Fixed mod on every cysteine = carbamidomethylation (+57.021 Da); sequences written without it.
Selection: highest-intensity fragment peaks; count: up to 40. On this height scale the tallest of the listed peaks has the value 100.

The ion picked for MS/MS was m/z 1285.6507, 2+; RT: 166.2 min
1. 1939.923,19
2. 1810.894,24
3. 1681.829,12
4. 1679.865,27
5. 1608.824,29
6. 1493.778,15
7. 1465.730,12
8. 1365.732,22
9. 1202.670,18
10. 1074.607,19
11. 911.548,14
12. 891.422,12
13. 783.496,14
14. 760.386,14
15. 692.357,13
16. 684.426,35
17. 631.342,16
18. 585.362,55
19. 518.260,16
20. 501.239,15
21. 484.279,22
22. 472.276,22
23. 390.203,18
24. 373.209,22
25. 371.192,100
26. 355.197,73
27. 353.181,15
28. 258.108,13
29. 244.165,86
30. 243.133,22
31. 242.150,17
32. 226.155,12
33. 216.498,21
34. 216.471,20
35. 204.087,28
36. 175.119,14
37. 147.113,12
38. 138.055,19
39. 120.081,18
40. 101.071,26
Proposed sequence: LEQLFEMADQYQYQVVLVEPK [near certain, 99%]
Share of listed intensity explained: 84%; From protein: 2',3'-cyclic-nucleotide 3'-phosphodiesterase (CNP, P09543); Residues: 131-151; Protein's organism: Homo sapiens; Precursor neutral mass: 2569.287 Da; Residues the ladder does not order: L1-E2
Fragment assignments: y1 147.11, y2 244.17, y3 373.21, y4 472.28, y5 585.36, y6 684.43, y7 783.50, y8 911.55, y9 1074.61, y10 1202.67, y11 1365.73, y12 1493.78, y13 1608.82, y14 1679.87, y15 1810.89, y16 1939.92, b2 243.13, b3 371.19, b4 484.28, b5 631.34, b6 760.39, b7 891.42, y2-H2O 226.16, y3-H2O 355.20, b3-H2O 353.18, internal QL 242.15, internal EQ 258.11, internal LFE 390.20, internal EQLF 518.26, imm. Q 101.07, imm. F 120.08

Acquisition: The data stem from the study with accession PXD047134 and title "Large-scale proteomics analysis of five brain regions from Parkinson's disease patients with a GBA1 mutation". The sample is from Homo sapiens. Tissue lysed in 5% SDS, S-Trap digestion with trypsin, nanoUPLC C18 (T3 HSS) 150 min gradient, Q Exactive HFX, data-dependent acquisition Top20. Recorded for this sample: material: brain tissue; clinical group: idiopathic Parkinson's disease. Enzyme: trypsin. Fragmentation | HCD.